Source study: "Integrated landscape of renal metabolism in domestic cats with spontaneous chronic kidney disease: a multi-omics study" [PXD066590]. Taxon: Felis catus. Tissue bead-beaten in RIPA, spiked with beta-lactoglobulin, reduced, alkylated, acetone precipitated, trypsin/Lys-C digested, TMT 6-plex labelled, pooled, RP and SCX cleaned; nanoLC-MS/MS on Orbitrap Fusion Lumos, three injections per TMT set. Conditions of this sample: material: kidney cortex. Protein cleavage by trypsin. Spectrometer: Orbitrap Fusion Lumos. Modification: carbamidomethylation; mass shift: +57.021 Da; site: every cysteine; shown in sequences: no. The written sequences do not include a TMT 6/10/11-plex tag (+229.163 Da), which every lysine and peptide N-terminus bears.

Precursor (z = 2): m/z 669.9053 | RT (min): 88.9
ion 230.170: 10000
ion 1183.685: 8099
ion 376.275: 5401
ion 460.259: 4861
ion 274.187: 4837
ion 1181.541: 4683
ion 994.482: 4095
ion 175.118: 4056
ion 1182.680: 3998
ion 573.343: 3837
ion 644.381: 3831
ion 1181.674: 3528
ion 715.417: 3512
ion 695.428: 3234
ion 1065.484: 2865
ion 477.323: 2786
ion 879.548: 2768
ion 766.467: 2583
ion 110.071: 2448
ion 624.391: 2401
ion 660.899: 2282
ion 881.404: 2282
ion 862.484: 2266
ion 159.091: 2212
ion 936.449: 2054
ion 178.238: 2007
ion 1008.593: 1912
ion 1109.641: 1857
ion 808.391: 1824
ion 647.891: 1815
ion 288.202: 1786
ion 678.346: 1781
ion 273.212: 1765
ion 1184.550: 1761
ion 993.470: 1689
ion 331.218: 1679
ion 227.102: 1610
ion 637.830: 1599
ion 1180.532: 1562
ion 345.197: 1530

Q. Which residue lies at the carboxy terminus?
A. Lysine (K).

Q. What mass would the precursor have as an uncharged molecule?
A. The m/z less the proton mass (1.00728), all multiplied by 2, is 1337.796 Da.

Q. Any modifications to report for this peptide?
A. Negative.

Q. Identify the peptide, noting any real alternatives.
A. TELAAFTK (high)

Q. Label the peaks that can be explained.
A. tag ion = 230.170 | y1 = 376.275 | b2 = 460.259 | b3 = 573.343 | b4 = 644.381 | b5 = 715.417 | y4 = 695.428 | y2 = 477.323 | y6 = 879.548 | y5 = 766.467 | y3 = 624.391 | p-H2O^2 = 660.899 | b6 = 862.484 | y7 = 1008.593 | b1 = 331.218

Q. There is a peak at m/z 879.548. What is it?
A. At m/z 879.548: y6, corresponding to the last 6 residues (LAAFTK), charge 1+.